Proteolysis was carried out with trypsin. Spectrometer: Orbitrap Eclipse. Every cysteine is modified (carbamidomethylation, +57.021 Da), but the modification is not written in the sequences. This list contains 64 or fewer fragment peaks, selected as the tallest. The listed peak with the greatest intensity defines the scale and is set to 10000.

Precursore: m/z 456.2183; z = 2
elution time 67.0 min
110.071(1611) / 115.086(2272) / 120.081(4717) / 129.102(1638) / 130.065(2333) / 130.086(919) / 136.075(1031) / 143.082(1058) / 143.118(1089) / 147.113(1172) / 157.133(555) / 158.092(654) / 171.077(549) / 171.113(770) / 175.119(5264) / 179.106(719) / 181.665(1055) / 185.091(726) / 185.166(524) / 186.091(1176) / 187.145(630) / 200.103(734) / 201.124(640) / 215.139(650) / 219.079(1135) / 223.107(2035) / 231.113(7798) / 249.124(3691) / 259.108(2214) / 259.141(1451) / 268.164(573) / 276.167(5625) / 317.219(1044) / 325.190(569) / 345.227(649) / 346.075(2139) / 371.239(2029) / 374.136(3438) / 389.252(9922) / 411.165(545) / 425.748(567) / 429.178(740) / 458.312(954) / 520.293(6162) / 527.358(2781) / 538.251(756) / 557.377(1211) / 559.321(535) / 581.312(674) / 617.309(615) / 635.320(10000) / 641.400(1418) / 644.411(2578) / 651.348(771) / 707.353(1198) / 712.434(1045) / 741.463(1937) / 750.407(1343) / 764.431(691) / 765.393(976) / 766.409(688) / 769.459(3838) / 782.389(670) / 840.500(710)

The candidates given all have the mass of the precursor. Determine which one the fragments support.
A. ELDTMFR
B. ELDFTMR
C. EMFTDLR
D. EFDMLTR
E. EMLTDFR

D - EFDMLTR.

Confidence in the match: 99%
Peak labels: 635.320 y5 | 389.252 y3 | 520.293 y4 | 276.167 y2 | 175.119 y1 | 120.081 immonium F | 249.124 a2 | 374.136 b3-H2O | 259.108 b2-H2O | 371.239 y3-H2O | 259.141 y2-NH3 | 782.389 y6 | 158.092 y1-NH3 | 215.139 int(LT) | 187.145 int(LT-CO) | 617.309 y5-H2O